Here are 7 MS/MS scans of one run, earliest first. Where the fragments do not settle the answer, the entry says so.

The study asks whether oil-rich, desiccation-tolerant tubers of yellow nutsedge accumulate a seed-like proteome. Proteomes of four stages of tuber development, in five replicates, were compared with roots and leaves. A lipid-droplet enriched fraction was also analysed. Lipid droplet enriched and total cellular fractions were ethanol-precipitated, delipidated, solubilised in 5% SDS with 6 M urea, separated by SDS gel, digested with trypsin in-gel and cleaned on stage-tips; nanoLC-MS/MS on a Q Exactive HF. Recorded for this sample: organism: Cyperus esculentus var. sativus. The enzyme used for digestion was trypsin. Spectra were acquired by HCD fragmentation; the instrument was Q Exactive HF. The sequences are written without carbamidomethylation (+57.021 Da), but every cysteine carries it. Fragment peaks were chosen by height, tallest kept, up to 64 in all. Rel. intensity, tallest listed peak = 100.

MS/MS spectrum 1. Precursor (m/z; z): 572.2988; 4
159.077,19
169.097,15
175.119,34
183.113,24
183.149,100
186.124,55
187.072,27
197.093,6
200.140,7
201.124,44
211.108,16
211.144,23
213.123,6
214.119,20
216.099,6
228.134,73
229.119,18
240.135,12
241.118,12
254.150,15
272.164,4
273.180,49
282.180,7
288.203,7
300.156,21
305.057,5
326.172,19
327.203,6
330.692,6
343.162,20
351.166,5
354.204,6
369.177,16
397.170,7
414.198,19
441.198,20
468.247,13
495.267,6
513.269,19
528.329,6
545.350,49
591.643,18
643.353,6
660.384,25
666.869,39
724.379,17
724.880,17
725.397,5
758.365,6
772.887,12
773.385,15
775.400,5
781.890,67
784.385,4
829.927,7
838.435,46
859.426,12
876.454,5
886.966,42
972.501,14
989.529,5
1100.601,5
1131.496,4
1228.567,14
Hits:
#1 ADLNVPLDDSQKITDDTRIR at M+1 [high, 99%]
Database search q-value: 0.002
Fragment annotation:
183.149,int. PL-CO
228.134,int. LN
781.890,y13++
186.124,int. NV-CO
545.350,y4
273.180,y4++
838.435,b8
201.124,int. DL-CO
886.966,y15++
666.869,y11++
175.119,y1
187.072,b2
660.384,y5
211.144,int. PL
300.156,b3
343.162,int. DLN
441.198,int. PLDD
214.119,int. NV
414.198,b4
326.172,int. PLD
159.077,a2
513.269,b5
229.119,int. DL
591.643,y15+++
724.880,y12++ isotope
724.379,y12++
773.385,y13-NH3++
972.501,y8-NH3
859.426,y7-NH3
772.887,y13-H2O++
288.203,y2
829.927,y14-NH3++
397.170,b4-NH3
200.140,int. LN-CO
643.353,y5-NH3
528.329,y4-NH3
327.203,int. LNV
758.365,y6-NH3
216.099,int. SQ
330.692,y5++
495.267,y8++
876.454,y7
1100.601,y9-NH3
989.529,y8
775.400,y6
272.164,a3

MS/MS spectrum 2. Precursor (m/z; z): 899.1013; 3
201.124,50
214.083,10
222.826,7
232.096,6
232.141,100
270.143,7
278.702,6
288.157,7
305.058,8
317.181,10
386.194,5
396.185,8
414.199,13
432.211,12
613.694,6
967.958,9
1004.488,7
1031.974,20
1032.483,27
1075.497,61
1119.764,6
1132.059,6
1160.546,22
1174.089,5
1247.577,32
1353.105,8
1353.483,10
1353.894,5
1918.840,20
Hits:
#1 TVSSGISGASYYTGTFNTVNRSPDGR at M+1 [fairly high, 90%]
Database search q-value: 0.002
Fragment annotation:
232.141,y2
1075.497,y20++
201.124,b2
1247.577,y24++
1032.483,y19++ isotope
1160.546,y22++
1031.974,y19++
414.199,b5-H2O
432.211,b5
967.958,y17++
288.157,b3
270.143,b3-H2O
1132.059,y21++

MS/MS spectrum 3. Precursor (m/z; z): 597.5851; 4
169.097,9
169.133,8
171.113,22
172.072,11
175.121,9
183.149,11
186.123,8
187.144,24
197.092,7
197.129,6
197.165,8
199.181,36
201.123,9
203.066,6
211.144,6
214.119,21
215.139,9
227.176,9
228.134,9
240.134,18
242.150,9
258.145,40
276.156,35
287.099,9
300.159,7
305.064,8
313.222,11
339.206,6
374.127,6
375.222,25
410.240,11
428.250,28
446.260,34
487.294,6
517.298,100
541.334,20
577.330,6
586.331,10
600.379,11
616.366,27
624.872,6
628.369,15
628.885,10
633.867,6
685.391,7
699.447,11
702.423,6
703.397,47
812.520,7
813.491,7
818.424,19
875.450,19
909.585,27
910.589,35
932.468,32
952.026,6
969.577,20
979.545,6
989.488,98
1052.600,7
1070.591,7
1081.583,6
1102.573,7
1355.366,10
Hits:
#1 KLADLSGKGVTTIIGGGDSVAAVEK at M+1 [high, 99%]
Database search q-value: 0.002
Fragment annotation:
517.298,y5
989.488,y11
703.397,y7
258.145,y2-H2O
199.181,int. II-CO
276.156,y2
446.260,y4
932.468,y10
428.250,b4
616.366,y6
375.222,y3
187.144,int. TI-CO
171.113,int. IG
541.334,b5
969.577,b10
875.450,y9
818.424,y8
628.369,b6
172.072,int. GGG
410.240,b4-H2O
313.222,b3
586.331,b12++
227.176,int. II
228.134,int. IGG
287.099,int. GGGD
201.123,int. LS
242.150,int. VAA
215.139,int. TI
186.123,int. GK
813.491,b8
685.391,b7
1102.573,y12
1052.600,b11-H2O
203.066,int. DS
197.129,int. TI-H2O
577.330,b12-H2O++
633.867,b13-H2O++

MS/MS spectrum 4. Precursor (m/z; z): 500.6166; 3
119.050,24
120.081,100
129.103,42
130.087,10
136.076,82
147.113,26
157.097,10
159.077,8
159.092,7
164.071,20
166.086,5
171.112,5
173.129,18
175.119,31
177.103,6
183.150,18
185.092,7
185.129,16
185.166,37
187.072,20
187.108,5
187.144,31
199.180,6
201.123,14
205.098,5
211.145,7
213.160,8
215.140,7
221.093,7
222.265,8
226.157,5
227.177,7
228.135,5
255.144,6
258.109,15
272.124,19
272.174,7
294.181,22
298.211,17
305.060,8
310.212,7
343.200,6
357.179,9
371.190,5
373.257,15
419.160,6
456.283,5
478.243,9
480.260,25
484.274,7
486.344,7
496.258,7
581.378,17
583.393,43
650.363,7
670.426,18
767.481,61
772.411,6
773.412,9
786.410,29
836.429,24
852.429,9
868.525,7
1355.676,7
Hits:
#1 VVGDLM(+15.99)TPSPLVVR at M+1 [high, 99%]
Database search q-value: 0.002
Fragment annotation:
767.481,y7
583.393,y5
175.119,y1
670.426,y6
373.257,y3
484.274,b5
868.525,y8
486.344,y4
343.200,a4
371.190,b4
456.283,a5

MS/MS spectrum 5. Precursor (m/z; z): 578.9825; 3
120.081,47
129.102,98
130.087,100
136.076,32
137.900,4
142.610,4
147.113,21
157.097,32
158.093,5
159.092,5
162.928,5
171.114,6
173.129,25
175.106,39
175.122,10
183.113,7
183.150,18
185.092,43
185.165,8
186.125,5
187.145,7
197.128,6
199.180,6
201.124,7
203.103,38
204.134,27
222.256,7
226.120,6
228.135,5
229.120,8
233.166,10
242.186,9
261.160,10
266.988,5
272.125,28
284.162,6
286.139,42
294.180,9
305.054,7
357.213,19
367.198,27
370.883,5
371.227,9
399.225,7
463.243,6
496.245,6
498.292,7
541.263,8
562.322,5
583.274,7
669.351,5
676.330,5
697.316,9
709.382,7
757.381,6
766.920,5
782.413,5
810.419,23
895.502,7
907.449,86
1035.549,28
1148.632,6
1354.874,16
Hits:
#1 TTVGN(+0.98)LLKPLNSEYGK [fairly high, 85%]
Fragment annotation:
130.087,y1-NH3
129.102,y1-H2O
907.449,y8
185.092,b2-H2O
286.139,int. GN(+0.98)L
175.106,a2
203.103,b2
136.076,Y immonium
157.097,int. VG
272.125,int. VGN(+0.98)
1035.549,y9
204.134,y2
367.198,y3
173.129,int. TV-CO
147.113,y1
697.316,y6
242.186,int. LK
541.263,int. PLNSE
229.120,int. N(+0.98)L
201.124,int. TV
399.225,int. GN(+0.98)LL
583.274,y5
183.113,int. TV-H2O
284.162,b3-H2O
1148.632,y10
496.245,y4
766.920,y14++
228.135,int. LN
186.125,y2-H2O

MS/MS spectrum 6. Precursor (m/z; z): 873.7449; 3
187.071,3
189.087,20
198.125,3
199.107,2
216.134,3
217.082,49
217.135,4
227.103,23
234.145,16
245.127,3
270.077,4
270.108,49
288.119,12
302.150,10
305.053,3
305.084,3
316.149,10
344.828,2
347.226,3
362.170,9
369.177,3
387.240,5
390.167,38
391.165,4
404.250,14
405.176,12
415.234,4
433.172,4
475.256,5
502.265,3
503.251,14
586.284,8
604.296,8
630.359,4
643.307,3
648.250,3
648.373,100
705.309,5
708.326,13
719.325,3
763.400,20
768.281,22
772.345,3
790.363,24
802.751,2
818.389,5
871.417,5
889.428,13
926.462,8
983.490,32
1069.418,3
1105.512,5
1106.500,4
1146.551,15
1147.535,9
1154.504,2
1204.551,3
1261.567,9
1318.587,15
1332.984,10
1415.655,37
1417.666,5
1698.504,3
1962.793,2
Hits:
#1 SEVPDYLN(+0.98)GEVPGDYGYDPFGLSK [low, 55%]
#2 SEVPDYLNGEVPGDYGYDPFGLSK at M+1 [very low, 35%]
The extra dalton could be deamidation or an isotope peak.
Fragment annotation (best match):
648.373,y6
270.108,int. PGD
217.082,b2
1415.655,y13
983.490,y9
763.400,y7
189.087,a2
234.145,y2
1146.551,y10
1318.587,y12
404.250,y4
708.326,y13++
302.150,int. PFG
316.149,b3
1261.567,y11
926.462,y8
630.359,y6-H2O
217.135,int. PF-CO
433.172,int. PGDY
415.234,int. PFGL
245.127,int. PF
347.226,y3
502.265,int. PFGLS
187.071,int. GE
369.177,int. VPGD
216.134,y2-H2O
1204.551,b11

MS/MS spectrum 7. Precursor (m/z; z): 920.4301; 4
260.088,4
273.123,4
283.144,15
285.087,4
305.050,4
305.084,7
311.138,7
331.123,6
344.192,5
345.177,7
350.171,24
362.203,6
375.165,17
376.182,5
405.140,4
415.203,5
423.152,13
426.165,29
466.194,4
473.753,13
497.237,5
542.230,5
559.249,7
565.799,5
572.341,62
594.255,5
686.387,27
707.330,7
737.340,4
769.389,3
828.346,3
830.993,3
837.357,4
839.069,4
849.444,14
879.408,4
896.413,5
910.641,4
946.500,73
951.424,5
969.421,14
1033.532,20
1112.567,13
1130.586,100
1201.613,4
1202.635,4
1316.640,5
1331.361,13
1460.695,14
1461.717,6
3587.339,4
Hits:
#1 SVYFDLEDIGNTTGQWDLYGSDAPSPYNPLQSK at M+1 [low, 40%]
#2 SVYFDLEDLGNTTGQWDLYGSDAPSPYNPLQSK at M+1 [low, 40%]
#3 SVYFDLEDIGN(+0.98)TTGQWDLYGSDAPSPYNPLQSK [very low, 5%]
Fragment annotation (best match):
1130.586,y10
946.500,y8
572.341,y5
426.165,int. YFD
686.387,y6
350.171,b3
1033.532,y9
375.165,int. PYN
283.144,int. YF-CO
969.421,b8
1460.695,y14
849.444,y7
423.152,int. YGSD
1112.567,y10-H2O
473.753,y8++
345.177,y3-NH3
311.138,int. YF
559.249,int. PSPYN
331.123,int. GSDA
362.203,y3
565.799,y10++
344.192,y3-H2O
594.255,b5-H2O
497.237,b4
1316.640,y12
260.088,int. GSD
1201.613,y11